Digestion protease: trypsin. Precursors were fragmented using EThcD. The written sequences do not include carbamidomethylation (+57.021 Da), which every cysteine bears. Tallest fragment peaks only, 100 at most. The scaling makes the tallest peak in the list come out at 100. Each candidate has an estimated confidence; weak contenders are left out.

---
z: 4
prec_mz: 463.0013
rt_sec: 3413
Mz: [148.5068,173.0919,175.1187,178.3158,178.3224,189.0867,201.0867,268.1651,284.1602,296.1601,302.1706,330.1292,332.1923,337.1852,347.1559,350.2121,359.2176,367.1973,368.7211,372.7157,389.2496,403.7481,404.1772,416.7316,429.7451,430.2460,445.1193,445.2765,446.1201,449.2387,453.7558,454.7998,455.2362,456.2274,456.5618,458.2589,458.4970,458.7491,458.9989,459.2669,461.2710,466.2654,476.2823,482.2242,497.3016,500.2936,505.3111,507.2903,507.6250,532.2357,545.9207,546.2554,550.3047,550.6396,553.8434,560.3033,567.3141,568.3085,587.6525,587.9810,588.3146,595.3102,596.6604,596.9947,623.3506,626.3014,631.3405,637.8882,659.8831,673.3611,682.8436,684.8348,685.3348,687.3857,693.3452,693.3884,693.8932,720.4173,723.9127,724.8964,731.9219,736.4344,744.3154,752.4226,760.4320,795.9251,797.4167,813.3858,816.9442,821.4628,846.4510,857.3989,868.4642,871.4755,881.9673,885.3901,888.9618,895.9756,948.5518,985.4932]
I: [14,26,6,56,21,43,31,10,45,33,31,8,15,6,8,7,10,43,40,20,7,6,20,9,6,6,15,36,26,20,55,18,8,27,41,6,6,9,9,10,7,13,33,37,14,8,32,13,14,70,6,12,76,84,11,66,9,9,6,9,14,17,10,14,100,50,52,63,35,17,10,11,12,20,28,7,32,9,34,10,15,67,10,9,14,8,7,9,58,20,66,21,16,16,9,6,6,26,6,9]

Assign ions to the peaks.
175.12 y_1+, 389.25 y_3+, 505.31 y_8++, 731.92 y_12++, 760.43 y_13++, 507.29 y_13+++, 550.30 y_14+++, 497.30 z_8++, 553.84 z_9++, 659.88 z_11++, 723.91 z_12++, 752.42 z_13++, 816.94 z_14++, 587.98 z_15+++, 201.09 b_2+, 330.13 b_3+, 347.16 c_3+, 404.18 c_4+, 532.24 c_5+, 744.32 c_7+, 857.40 c_8+, 985.49 c_9+, 626.30 c_11++, 682.84 c_12++, 795.93 c_14++, 846.45 c_15++, 173.09 a_2+, 458.50 precursor-H2O++++, 458.75 precursor-H2O++++ M+1, 459.00 precursor-H2O++++ M+2, 507.63 y_13+++ M+1, 550.64 y_14+++ M+1, 588.31 z_15+++ M+1

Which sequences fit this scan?
AEEGQDPIKEHLLLTR
Estimated probability: 0.99
Likely also present: STIFSTLR, 2+, precursor 462.76. Ions: 189.09 b_2+, 302.17 b_3+, 449.24 b_4+, 476.28 y_4+, 623.35 y_5+, 736.43 y_6+